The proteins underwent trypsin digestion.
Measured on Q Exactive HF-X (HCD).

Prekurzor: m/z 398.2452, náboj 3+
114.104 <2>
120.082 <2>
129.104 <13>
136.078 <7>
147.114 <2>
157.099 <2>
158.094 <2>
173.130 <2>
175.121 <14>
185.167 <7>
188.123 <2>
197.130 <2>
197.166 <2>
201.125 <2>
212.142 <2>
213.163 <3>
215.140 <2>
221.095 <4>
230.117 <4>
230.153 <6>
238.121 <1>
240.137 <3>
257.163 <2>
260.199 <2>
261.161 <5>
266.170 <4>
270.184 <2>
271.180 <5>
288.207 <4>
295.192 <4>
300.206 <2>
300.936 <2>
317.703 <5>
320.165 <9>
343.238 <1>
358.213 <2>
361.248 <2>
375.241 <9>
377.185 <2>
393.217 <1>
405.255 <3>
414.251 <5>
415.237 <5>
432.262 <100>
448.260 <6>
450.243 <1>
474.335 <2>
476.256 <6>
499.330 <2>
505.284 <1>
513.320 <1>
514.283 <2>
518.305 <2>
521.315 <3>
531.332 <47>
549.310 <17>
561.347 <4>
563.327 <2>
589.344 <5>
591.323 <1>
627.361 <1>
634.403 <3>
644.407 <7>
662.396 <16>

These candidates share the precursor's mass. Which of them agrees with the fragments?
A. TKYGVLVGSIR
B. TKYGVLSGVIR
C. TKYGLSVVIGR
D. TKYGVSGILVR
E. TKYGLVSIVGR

Answer: A

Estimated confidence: 98%
Marked peaks:
ion	m/z
internal GV-28	129.10
imm. Y	136.08
internal GV	157.10
y1-17	158.09
internal SI-28	173.13
y1	175.12
internal VL-28	185.17
y3(2+)	188.12
internal SI	201.13
b2-18	212.14
internal VL	213.16
internal YG	221.10
b2	230.15
y5-18(2+)	257.16
y5(2+)	266.17
internal GVL	270.18
y2-17	271.18
y2	288.21
internal YGV	320.17
y3-17	358.21
y3	375.24
b3	393.22
y4-18	414.25
y4-17	415.24
y4	432.26
internal KYGV	448.26
b4	450.24
y5-18	513.32
a5	521.32
y5	531.33
b5	549.31
a6	634.40
b6	662.40